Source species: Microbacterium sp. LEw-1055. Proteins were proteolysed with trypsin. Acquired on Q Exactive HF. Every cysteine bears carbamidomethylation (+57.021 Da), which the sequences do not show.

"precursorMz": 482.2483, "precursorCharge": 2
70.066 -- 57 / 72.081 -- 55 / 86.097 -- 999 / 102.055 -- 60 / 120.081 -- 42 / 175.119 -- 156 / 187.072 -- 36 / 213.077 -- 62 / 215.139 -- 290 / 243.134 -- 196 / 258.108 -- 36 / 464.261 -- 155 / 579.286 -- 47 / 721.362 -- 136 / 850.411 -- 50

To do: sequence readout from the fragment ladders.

Neutral mass 962.482 Da (precursor m/z 482.2483, 2+).

y ladder as read from the C-terminus, with water plus a proton (19.018) as the base:
y1 175.119: +156.101 = R
y? 464.261: +289.142 = a gap of unknown composition
y? 579.286: +115.025 = D
y? 721.362: +142.076 = maybe A + A
y? 850.411: +129.049 = E
Beyond the last y ion, up to the whole peptide (MH+): 113.08 = L/I

Together the steps give LE{142.076}D{289.142}R, with each open stretch written as its mass. L = Leu or Ile.

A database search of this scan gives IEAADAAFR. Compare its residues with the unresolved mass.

The gap of 142.076 is AA, calculated 142.074.
The gap of 289.142 is AAF, calculated 289.143.
Peptide mass: 962.482 Da (calculated).

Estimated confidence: very high
Fragment matches: y1 175.12, y4 464.26, y5 579.29, y7 721.36, y8 850.41, b2 243.13, a2 215.14, AD internal 187.07, AAD internal 258.11, imm. L/I 86.10, imm. E 102.06, imm. F 120.08